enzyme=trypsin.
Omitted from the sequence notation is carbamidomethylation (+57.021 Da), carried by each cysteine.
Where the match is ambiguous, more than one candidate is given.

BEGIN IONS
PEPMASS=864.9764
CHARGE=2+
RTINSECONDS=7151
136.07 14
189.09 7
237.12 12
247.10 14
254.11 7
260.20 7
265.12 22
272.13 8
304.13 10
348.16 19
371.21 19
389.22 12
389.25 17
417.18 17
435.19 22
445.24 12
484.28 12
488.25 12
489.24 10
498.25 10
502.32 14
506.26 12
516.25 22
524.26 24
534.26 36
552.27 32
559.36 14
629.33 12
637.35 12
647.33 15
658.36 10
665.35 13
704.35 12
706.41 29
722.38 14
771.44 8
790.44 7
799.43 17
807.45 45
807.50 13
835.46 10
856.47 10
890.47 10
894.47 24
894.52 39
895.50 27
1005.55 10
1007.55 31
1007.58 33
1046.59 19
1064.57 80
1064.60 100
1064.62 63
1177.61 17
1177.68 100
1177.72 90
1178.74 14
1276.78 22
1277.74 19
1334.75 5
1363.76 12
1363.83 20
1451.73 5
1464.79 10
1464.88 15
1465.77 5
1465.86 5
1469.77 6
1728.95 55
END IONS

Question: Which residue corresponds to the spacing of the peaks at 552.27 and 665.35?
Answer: The gap is 113.08, which matches leucine or isoleucine (L/I), residue mass 113.08.

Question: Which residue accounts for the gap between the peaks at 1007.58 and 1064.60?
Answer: Between the peaks lies a gap of 57.02, matching glycine (G), for which the residue mass is 57.02.

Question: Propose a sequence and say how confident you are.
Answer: YTTSVIGLSTFGIELK [very high, 99%]

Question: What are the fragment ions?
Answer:
y4: 502.32
y6: 706.41
y7: 807.45
y9: 1007.58
y10: 1064.60
y11: 1177.68
y12: 1276.78
y13: 1363.76
b2: 265.12
b5: 552.27
b6: 665.35
b7: 722.38
b8: 835.46
b14: 1469.77
y7-NH3: 790.44
y10-H2O: 1046.59
b2-H2O: 247.10
b3-H2O: 348.16
b4-H2O: 435.19
b5-H2O: 534.26
b6-H2O: 647.33
b7-H2O: 704.35
b14-H2O: 1451.73
a2: 237.12
parent-NH3++: 856.47
parent: 1728.95
imm Y: 136.07

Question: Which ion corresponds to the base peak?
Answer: Ion: y10. m/z: 1064.60. Corresponds to the last 10 residues (GLSTFGIELK), charge 1+.

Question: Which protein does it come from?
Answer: Density-regulated protein (D915_002473, A0A4E0RG33), residues 107 to 122.

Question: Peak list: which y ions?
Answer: y4, y6, y7, y9, y10, y11, y12 and y13.